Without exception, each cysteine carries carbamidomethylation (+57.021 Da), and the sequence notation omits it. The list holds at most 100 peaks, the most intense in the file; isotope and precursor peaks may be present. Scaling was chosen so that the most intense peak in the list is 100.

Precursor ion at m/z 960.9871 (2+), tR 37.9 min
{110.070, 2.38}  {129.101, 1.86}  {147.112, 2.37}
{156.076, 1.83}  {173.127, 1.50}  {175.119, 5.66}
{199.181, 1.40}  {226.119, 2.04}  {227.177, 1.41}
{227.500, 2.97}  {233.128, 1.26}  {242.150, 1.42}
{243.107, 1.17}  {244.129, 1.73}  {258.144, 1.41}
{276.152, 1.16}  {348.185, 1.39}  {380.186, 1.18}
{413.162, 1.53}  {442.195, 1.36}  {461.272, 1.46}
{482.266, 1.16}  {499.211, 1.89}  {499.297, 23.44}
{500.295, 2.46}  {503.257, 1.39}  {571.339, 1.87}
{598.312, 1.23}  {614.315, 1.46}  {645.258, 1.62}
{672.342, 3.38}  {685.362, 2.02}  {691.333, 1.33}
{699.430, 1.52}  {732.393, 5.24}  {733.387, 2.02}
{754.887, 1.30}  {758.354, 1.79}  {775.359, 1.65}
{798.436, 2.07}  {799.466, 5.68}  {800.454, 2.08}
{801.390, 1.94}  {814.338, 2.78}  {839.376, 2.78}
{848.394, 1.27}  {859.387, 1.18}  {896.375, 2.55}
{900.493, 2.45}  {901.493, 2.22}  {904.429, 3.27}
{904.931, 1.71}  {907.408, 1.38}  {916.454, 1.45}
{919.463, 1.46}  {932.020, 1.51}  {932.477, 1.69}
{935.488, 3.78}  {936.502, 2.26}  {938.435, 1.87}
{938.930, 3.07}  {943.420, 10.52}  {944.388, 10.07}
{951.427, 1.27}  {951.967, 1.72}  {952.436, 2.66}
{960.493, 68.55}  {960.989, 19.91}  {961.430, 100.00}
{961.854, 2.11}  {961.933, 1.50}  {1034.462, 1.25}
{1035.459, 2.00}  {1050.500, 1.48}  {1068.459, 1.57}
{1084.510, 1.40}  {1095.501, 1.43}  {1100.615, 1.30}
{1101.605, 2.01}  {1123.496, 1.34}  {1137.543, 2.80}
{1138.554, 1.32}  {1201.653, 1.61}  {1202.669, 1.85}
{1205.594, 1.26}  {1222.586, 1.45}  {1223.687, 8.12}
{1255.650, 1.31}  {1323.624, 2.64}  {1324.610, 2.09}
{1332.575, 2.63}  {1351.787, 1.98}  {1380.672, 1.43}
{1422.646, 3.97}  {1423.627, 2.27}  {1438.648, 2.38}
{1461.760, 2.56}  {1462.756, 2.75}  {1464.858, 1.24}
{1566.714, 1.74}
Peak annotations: 175.119 (y1), 499.297 (y5), 614.315 (y6), 685.362 (y7), 798.436 (y8), 935.488 (y9), 1050.500 (y10), 1137.543 (y11), 1323.624 (y12), 1438.648 (y13), 1566.714 (y14), 904.429 (y16++), 227.177 (b2), 598.312 (b5), 1123.496 (b9), 1422.646 (b12), 482.266 (y5-NH3), 775.359 (y14-NH3++), 839.376 (y15-NH3++), 199.181 (a2), 1095.501 (a9), 951.967 (p-H2O++), 110.070 (Imm-H), 904.931 (y16++ isotope), 1138.554 (y11 isotope)
Likeliest peptide: ILQQDWSDHLADPAGVR (prob. 0.99)
Modifications: none
Intensity explained: 18%
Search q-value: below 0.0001
Protein: Envoplakin (EVPL, E1B9N6)
Residues: 249-265
Stretches of unproven order: P13-V16

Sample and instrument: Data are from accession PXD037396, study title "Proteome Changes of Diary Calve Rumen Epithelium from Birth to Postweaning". The sample originates from Bos taurus. The sample: strain: Holstein; material: rumen epithelium. Digestion of the proteins employed trypsin. Spectra were acquired by HCD fragmentation; the instrument was Q Exactive HF.